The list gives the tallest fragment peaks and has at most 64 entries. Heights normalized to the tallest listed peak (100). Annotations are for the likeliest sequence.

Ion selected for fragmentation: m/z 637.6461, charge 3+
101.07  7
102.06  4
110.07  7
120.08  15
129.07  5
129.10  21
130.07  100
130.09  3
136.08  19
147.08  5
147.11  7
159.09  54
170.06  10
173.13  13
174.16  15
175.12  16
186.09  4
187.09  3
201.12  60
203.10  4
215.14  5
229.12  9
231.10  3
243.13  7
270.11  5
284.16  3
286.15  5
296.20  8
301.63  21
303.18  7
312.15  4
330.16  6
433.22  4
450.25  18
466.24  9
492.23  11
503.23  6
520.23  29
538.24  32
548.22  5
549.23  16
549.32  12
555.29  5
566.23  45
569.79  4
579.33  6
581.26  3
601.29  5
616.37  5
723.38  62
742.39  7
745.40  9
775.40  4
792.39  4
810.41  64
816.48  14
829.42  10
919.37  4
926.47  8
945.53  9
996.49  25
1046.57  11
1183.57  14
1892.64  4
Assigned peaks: 101.07 immonium Q, 102.06 immonium E, 120.08 immonium F, 159.09 immonium W, 173.13 a2, 175.12 y1, 201.12 b2, 286.15 y2-NH3, 296.20 b3-H2O, 303.18 y2, 312.15 int SLE-H2O, 330.16 int SLE, 433.22 y3-NH3, 450.25 y3, 549.32 y4, 723.38 y6, 792.39 y7-H2O, 810.41 y7, 996.49 y8
Top candidate: ISLEGTEGQWSSSVFQR, probability 0.99
Molecular formula: C83H127N23O29 | Precursor error: -0.3 ppm | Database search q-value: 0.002 | Source protein: Fibronectin type III domain-containing protein 1 (fndc1.L, A0A1L8G7K9) | Measured neutral mass: 1909.916 Da | Residues the ladder does not order: I1-S2, L3-Q9

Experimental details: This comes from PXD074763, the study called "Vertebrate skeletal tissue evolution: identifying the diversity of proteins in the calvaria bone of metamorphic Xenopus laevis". The sample analysed here came from Xenopus laevis. Sample conditions: material: calvaria bone (frontoparietal); time: stage NF60 (metamorphic tadpole). The sample was digested using trypsin. The experiment used Q Exactive HF-X as its mass spectrometer. Note that fragments of known charge are reported as if singly charged.